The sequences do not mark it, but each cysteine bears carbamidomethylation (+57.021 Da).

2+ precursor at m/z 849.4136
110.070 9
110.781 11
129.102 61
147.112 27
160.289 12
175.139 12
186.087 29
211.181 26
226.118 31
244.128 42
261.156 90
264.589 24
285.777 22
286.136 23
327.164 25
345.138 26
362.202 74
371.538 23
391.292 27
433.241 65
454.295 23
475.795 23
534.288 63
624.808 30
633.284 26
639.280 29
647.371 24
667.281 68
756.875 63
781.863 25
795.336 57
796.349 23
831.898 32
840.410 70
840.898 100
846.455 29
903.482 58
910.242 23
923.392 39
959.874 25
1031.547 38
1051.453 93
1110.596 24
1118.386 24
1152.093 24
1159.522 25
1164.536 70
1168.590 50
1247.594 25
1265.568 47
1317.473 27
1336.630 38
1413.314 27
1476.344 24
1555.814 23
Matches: {"GQTQDHQGAQITATNK": 0.99}
Backbone bonds with an ion: 12 of 15
Observed mass: 1696.813 Da
Residues the ladder does not order: G1-Q2, T3-D5
Labelled peaks: 110.070 imm H, 129.102 y1-H2O+, 147.112 y1+, 186.087 b2+, 244.128 y2-NH3+, 261.156 y2+, 345.138 int TQD, 362.202 y3+, 433.241 y4+, 534.288 y5+, 639.280 a6+, 647.371 y6+, 667.281 b6+, 756.875 y14++, 795.336 b7+, 840.410 parent-H2O++, 840.898 parent-NH3++, 846.455 y8+, 903.482 y9+, 923.392 b9+, 1031.547 y10+, 1051.453 b10+, 1164.536 b11+, 1168.590 y11+, 1247.594 b12-H2O+, 1265.568 b12+, 1336.630 b13+

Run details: Sample details: run type: standard. Dissociation method: HCD. These are synthetic peptides, not a digest.